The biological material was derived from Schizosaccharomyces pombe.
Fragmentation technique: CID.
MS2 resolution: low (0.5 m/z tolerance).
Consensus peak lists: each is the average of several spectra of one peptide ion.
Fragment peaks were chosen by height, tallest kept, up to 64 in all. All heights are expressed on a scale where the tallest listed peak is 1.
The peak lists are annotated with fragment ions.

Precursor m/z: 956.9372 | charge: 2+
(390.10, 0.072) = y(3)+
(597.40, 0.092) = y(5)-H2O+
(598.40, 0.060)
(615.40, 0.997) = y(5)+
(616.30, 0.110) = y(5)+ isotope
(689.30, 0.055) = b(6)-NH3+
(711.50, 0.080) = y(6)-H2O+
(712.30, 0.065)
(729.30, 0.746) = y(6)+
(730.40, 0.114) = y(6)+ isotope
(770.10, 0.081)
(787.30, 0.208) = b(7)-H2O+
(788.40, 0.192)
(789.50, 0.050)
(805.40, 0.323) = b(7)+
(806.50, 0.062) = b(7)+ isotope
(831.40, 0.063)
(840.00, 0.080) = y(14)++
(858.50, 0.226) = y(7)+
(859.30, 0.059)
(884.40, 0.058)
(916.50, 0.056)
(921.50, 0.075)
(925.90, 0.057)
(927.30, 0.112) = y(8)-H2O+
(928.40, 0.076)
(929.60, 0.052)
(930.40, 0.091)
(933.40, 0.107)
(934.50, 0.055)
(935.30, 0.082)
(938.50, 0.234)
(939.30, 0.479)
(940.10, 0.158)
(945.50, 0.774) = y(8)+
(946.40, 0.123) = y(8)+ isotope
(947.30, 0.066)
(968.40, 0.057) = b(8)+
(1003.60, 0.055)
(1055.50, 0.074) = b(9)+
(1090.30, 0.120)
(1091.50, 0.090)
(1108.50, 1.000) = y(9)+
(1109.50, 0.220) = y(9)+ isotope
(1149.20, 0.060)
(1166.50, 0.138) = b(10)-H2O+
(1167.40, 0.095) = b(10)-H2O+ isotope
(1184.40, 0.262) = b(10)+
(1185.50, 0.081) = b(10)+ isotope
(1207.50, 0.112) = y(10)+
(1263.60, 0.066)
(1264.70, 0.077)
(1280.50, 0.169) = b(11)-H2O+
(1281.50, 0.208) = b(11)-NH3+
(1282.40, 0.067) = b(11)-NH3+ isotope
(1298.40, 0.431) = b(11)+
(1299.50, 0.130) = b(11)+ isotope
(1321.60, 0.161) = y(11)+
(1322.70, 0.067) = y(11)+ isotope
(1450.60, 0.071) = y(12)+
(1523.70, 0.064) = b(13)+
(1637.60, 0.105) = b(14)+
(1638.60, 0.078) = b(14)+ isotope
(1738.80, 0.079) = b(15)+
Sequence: SFLDENVYSENPQNTR
Probability correct: 0.99
Intensity explained: 75%
Protein: Uncharacterized protein C622.14 (SPCC622.14, O94601)
Protein positions: 274-289
Stretches of unproven order: S1-F2, L3-D4, P12-Q13